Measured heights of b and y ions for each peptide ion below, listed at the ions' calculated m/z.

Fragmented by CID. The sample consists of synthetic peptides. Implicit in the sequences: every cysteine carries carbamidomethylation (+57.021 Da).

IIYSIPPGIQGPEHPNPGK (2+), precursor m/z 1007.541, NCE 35
- [301.187,0.016] <y3>
- [390.239,0.010] <b3>
- [415.230,0.003] <y4>
- [477.271,0.044] <b4>
- [512.283,0.045] <y5>
- [587.304,0.002] <y11^2>
- [590.355,0.034] <b5>
- [615.815,0.002] <y12^2>
- [649.342,0.036] <y6>
- [664.341,0.004] <y13^2>
- [687.408,0.005] <b6>
- [712.868,0.810] <y14^2>
- [751.904,0.002] <b14^2>
- [769.410,0.040] <y15^2>
- [778.384,0.001] <y7>
- [784.460,0.001] <b7>
- [812.926,0.016] <y16^2>
- [841.482,0.002] <b8>
- [857.452,0.003] <b16^2>
- [875.437,0.026] <y8>
- [894.457,0.084] <y17^2>
- [905.978,0.001] <b17^2>
- [932.458,0.063] <y9>
- [934.489,0.004] <b18^2>
- [950.999,0.005] <y18^2>
- [954.566,0.027] <b9>
- [1060.517,0.025] <y10>
- [1082.625,0.017] <b10>
- [1139.646,0.005] <b11>
- [1230.623,0.058] <y12>
- [1327.675,0.064] <y13>
- [1365.741,0.007] <b13>
- [1424.728,1.000] <y14>
- [1502.800,0.042] <b14>
- [1537.812,0.010] <y15>
- [1599.853,0.003] <b15>
- [1624.844,0.007] <y16>
- [1713.896,0.020] <b16>
- [1787.907,0.006] <y17>

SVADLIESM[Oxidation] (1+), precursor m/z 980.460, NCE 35
- [373.172,0.076] <b4>
- [382.128,0.117] <y3>
- [486.256,0.330] <b5>
- [495.212,0.442] <y4>
- [599.340,0.881] <b6>
- [608.296,0.166] <y5>
- [723.323,0.207] <y6>
- [728.383,1.000] <b7>
- [794.360,0.494] <y7>
- [815.415,0.716] <b8>
- [893.428,0.007] <y8>

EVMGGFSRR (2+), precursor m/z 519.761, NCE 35
- [175.119,0.147] <y1>
- [229.118,0.138] <b2>
- [283.164,0.011] <y4^2>
- [311.675,0.050] <y5^2>
- [331.220,0.050] <y2>
- [340.185,0.163] <y6^2>
- [360.159,0.015] <b3>
- [405.706,0.462] <y7^2>
- [417.180,0.030] <b4>
- [418.252,0.058] <y3>
- [455.240,1.000] <y8^2>
- [474.202,0.038] <b5>
- [565.320,0.040] <y4>
- [621.270,0.016] <b6>
- [622.342,0.056] <y5>
- [679.363,0.115] <y6>
- [708.302,0.010] <b7>
- [810.404,0.166] <y7>
- [864.403,0.325] <b8>
- [909.472,0.008] <y8>

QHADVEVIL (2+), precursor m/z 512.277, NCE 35
- [245.186,0.122] <y2>
- [266.125,0.001] <b2>
- [276.132,0.001] <b5^2>
- [337.162,0.001] <b3>
- [344.254,0.013] <y3>
- [390.188,0.124] <b7^2>
- [446.730,1.000] <b8^2>
- [448.248,0.013] <y8^2>
- [452.189,0.002] <b4>
- [473.297,0.012] <y4>
- [551.257,0.012] <b5>
- [572.365,0.001] <y5>
- [680.300,0.026] <b6>
- [687.392,0.001] <y6>
- [758.429,0.002] <y7>
- [779.368,0.434] <b7>
- [892.452,0.092] <b8>

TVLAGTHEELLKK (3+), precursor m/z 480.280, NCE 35
- [138.108,0.001] <y2^2>
- [147.113,0.004] <y1>
- [201.123,0.118] <b2>
- [251.192,0.004] <y4^2>
- [275.208,0.014] <y2>
- [314.207,0.010] <b3>
- [385.245,0.009] <b4>
- [388.292,0.006] <y3>
- [405.211,0.010] <b8^2>
- [442.266,0.009] <b5>
- [448.764,0.012] <y7^2>
- [499.287,0.007] <y8^2>
- [501.376,0.008] <y4>
- [526.275,0.004] <b10^2>
- [527.798,0.021] <y9^2>
- [543.314,0.007] <b6>
- [563.317,0.093] <y10^2>
- [582.817,0.007] <b11^2>
- [619.859,1.000] <y11^2>
- [630.419,0.004] <y5>
- [669.393,0.014] <y12^2>
- [680.373,0.004] <b7>
- [759.461,0.077] <y6>
- [809.415,0.001] <b8>
- [1051.542,0.001] <b10>
- [1164.626,0.001] <b11>

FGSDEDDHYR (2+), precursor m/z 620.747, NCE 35
- [175.119,0.025] <y1>
- [205.097,0.093] <b2>
- [292.129,0.064] <b3>
- [338.182,0.322] <y2>
- [353.151,0.042] <y5^2>
- [407.156,0.229] <b4>
- [417.672,0.069] <y6^2>
- [452.159,0.010] <b8^2>
- [475.186,0.744] <y7^2>
- [475.241,0.744] <y3>
- [518.702,1.000] <y8^2>
- [533.691,0.026] <b9^2>
- [536.199,0.055] <b5>
- [547.213,0.796] <y9^2>
- [590.268,0.424] <y4>
- [651.226,0.104] <b6>
- [705.295,0.495] <y5>
- [766.253,0.132] <b7>
- [834.338,0.528] <y6>
- [903.312,0.250] <b8>
- [949.365,0.230] <y7>
- [1036.397,0.168] <y8>
- [1066.375,0.107] <b9>
- [1093.418,0.109] <y9>

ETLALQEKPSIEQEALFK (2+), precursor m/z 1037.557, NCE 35
- [294.181,0.046] <y2>
- [344.182,0.044] <b3>
- [407.265,0.079] <y3>
- [415.219,0.068] <b4>
- [478.302,0.102] <y4>
- [528.303,0.124] <b5>
- [549.295,0.040] <b10^2>
- [607.345,0.101] <y5>
- [645.359,0.043] <y11^2>
- [656.361,0.059] <b6>
- [670.359,0.059] <b12^2>
- [709.880,0.101] <y12^2>
- [734.388,0.041] <b13^2>
- [735.404,0.176] <y6>
- [773.909,0.055] <y13^2>
- [785.404,0.223] <b7>
- [798.909,0.155] <b14^2>
- [830.451,0.081] <y14^2>
- [834.428,0.183] <b15^2>
- [864.446,0.141] <y7>
- [865.970,0.248] <y15^2>
- [913.499,0.242] <b8>
- [922.512,0.134] <y16^2>
- [964.504,0.354] <b17^2>
- [973.036,0.251] <y17^2>
- [977.530,0.282] <y8>
- [1010.552,0.731] <b9>
- [1064.562,0.098] <y9>
- [1097.584,0.039] <b10>
- [1161.615,1.000] <y10>
- [1210.668,0.074] <b11>
- [1289.710,0.219] <y11>
- [1339.710,0.084] <b12>
- [1418.753,0.185] <y12>
- [1467.769,0.018] <b13>
- [1546.811,0.042] <y13>
- [1596.812,0.046] <b14>
- [1659.895,0.020] <y14>
- [1667.849,0.019] <b15>
- [1730.932,0.023] <y15>
- [1780.933,0.074] <b16>
- [1928.001,0.017] <b17>
- [1945.064,0.012] <y17>

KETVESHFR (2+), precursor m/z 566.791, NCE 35
- [175.119,0.085] <y1>
- [258.145,0.127] <b2>
- [294.155,0.010] <b5^2>
- [322.187,0.125] <y2>
- [338.164,0.034] <y5^2>
- [359.193,0.064] <b3>
- [387.698,0.078] <y6^2>
- [406.201,0.014] <b7^2>
- [438.222,0.074] <y7^2>
- [458.261,0.110] <b4>
- [459.246,0.170] <y3>
- [479.735,0.078] <b8^2>
- [502.743,0.368] <y8^2>
- [546.278,0.427] <y4>
- [587.304,0.080] <b5>
- [674.336,0.028] <b6>
- [675.321,0.439] <y5>
- [774.389,0.279] <y6>
- [811.394,0.079] <b7>
- [875.437,1.000] <y7>
- [958.463,0.160] <b8>
- [1004.480,0.561] <y8>